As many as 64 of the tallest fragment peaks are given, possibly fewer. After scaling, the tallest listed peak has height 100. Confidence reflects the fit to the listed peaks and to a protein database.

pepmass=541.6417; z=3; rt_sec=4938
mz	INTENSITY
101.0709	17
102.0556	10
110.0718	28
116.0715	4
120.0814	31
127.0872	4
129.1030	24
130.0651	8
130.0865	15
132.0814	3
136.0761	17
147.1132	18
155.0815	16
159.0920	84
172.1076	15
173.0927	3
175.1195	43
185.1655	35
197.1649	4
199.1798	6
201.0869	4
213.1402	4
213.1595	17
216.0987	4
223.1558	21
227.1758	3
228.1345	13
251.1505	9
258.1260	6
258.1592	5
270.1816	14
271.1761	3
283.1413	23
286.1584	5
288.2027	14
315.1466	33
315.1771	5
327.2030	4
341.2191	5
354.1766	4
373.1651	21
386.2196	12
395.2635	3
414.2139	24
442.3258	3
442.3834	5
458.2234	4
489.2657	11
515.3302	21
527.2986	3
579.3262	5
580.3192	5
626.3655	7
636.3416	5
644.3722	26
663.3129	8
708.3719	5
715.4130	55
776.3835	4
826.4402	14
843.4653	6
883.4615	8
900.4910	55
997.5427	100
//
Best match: IVGAWVPGQAENLLR (99%)
PTMs: none
Bonds covered: 12 of 14
Peak labels: [(997.5427, "y9"), (159.0920, "imm W"), (715.4130, "y6"), (900.4910, "y8"), (175.1195, "y1"), (185.1655, "a2"), (315.1466, "int. GAW"), (644.3722, "y5"), (414.2139, "int. VGAW"), (283.1413, "int. PGQ"), (515.3302, "y4"), (101.0709, "imm Q"), (213.1595, "b2"), (155.0815, "int. PG"), (288.2027, "y2"), (270.1816, "b3"), (826.4402, "y7-17"), (228.1345, "int. NL"), (102.0556, "imm E"), (883.4615, "y8-17"), (626.3655, "b6"), (199.1798, "int. LL-28"), (843.4653, "y7"), (258.1260, "int. AW"), (341.2191, "b4"), (127.0872, "int. PG-28"), (354.1766, "int. PGQA"), (201.0869, "int. AE"), (271.1761, "y2-17"), (227.1758, "int. LL"), (173.0927, "int. AE-28"), (527.2986, "b5")]

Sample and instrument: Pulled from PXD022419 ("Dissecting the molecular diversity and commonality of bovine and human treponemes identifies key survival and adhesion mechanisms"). The sample: organism: Treponema sp. T19; material: cell pellet. The digesting enzyme was trypsin. Mass spectrometer used: Q Exactive.